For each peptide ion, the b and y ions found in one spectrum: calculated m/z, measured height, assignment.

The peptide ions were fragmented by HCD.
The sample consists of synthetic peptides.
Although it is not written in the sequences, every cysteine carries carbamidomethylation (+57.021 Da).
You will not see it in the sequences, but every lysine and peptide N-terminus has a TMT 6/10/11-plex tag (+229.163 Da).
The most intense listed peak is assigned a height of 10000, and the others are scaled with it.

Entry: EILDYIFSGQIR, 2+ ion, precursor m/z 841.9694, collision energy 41
mass:175.12 int:4800 annotation:y1
mass:288.20 int:800 annotation:y2
mass:359.21 int:9600 annotation:b1
mass:416.26 int:500 annotation:y3
mass:472.30 int:3601 annotation:b2
mass:473.28 int:1200 annotation:y4
mass:560.32 int:1000 annotation:y5
mass:585.38 int:1500 annotation:b3
mass:700.41 int:10000 annotation:b4
mass:707.38 int:1200 annotation:y6
mass:820.47 int:1100 annotation:y7
mass:863.47 int:5400 annotation:b5
mass:976.56 int:2200 annotation:b6
mass:983.53 int:7100 annotation:y8
mass:1098.56 int:1500 annotation:y9
mass:1123.62 int:500 annotation:b7
mass:1210.66 int:100 annotation:b8
mass:1211.64 int:1600 annotation:y10
mass:1267.68 int:200 annotation:b9
mass:1324.73 int:1400 annotation:y11

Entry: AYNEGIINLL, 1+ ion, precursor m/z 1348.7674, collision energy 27
mass:301.21 int:800 annotation:b1
mass:464.27 int:1400 annotation:b2
mass:472.31 int:100 annotation:y4
mass:578.31 int:1600 annotation:b3
mass:707.36 int:4199 annotation:b4
mass:764.38 int:2700 annotation:b5
mass:877.46 int:10000 annotation:b6
mass:885.50 int:200 annotation:y8
mass:990.55 int:8999 annotation:b7
mass:1048.57 int:400 annotation:y9
mass:1104.59 int:6001 annotation:b8
mass:1217.67 int:7598 annotation:b9

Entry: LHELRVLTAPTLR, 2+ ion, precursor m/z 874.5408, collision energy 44
mass:175.12 int:10000 annotation:y1
mass:288.20 int:1300 annotation:y2
mass:343.25 int:7402 annotation:b1
mass:480.31 int:4600 annotation:b2
mass:486.30 int:1200 annotation:y4
mass:557.34 int:700 annotation:y5
mass:609.36 int:5200 annotation:b3
mass:658.39 int:800 annotation:y6
mass:703.42 int:400 annotation:y12++
mass:722.44 int:2100 annotation:b4
mass:771.47 int:600 annotation:y7
mass:870.54 int:900 annotation:y8
mass:878.54 int:400 annotation:b5
mass:1191.74 int:500 annotation:b8

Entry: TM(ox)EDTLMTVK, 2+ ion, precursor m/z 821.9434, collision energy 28
mass:331.22 int:3101 annotation:b1
mass:376.28 int:10000 annotation:y1
mass:475.34 int:3000 annotation:y2
mass:478.25 int:1000 annotation:b2
mass:576.39 int:3601 annotation:y3
mass:607.30 int:1200 annotation:b3
mass:707.43 int:3201 annotation:y4
mass:722.32 int:5400 annotation:b4
mass:921.56 int:6099 annotation:y6
mass:936.45 int:1100 annotation:b6
mass:1036.59 int:1801 annotation:y7
mass:1067.49 int:1600 annotation:b7
mass:1165.63 int:1100 annotation:y8
mass:1168.54 int:900 annotation:b8
mass:1267.61 int:1000 annotation:b9
mass:1312.67 int:600 annotation:y9

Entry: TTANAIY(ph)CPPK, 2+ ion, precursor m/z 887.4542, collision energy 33
mass:331.22 int:2000 annotation:b1
mass:376.28 int:3101 annotation:y1
mass:432.27 int:1899 annotation:b2
mass:473.33 int:2000 annotation:y2
mass:503.30 int:2100 annotation:b3
mass:570.38 int:10000 annotation:y3
mass:617.35 int:3000 annotation:b4
mass:688.38 int:3601 annotation:b5
mass:730.41 int:3000 annotation:y4
mass:801.47 int:2900 annotation:b6
mass:973.44 int:2700 annotation:y5
mass:1044.50 int:1600 annotation:b7
mass:1086.53 int:1200 annotation:y6
mass:1157.56 int:1100 annotation:y7
mass:1204.53 int:2400 annotation:b8
mass:1271.61 int:800 annotation:y8
mass:1301.58 int:200 annotation:b9
mass:1342.64 int:500 annotation:y9
mass:1443.69 int:600 annotation:y10

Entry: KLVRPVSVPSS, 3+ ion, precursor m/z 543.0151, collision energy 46
mass:106.05 int:3333 annotation:y1
mass:193.08 int:6113 annotation:y2
mass:290.13 int:8887 annotation:y3
mass:294.22 int:4443 annotation:b1++
mass:350.76 int:10000 annotation:b2++
mass:400.29 int:9722 annotation:b3++
mass:478.34 int:7500 annotation:b4++
mass:526.87 int:3333 annotation:b5++
mass:576.41 int:5278 annotation:b6++
mass:587.43 int:4722 annotation:b1
mass:619.92 int:9165 annotation:b7++
mass:669.46 int:555 annotation:b8++
mass:700.51 int:2500 annotation:b2
mass:799.58 int:2778 annotation:b3
mass:1052.73 int:555 annotation:b5
mass:1151.80 int:1666 annotation:b6
mass:1238.83 int:278 annotation:b7

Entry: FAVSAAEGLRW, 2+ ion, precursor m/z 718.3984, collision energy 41
mass:205.10 int:4399 annotation:y1
mass:361.20 int:1400 annotation:y2
mass:377.24 int:9302 annotation:b1
mass:448.28 int:10000 annotation:b2
mass:474.28 int:1400 annotation:y3
mass:531.30 int:5298 annotation:y4
mass:547.34 int:5400 annotation:b3
mass:634.38 int:5801 annotation:b4
mass:705.41 int:5000 annotation:b5
mass:776.45 int:4600 annotation:b6
mass:802.42 int:2100 annotation:y7
mass:889.45 int:1899 annotation:y8
mass:905.49 int:2500 annotation:b7
mass:962.51 int:3601 annotation:b8
mass:988.52 int:1300 annotation:y9
mass:1059.56 int:2200 annotation:y10
mass:1075.60 int:1500 annotation:b9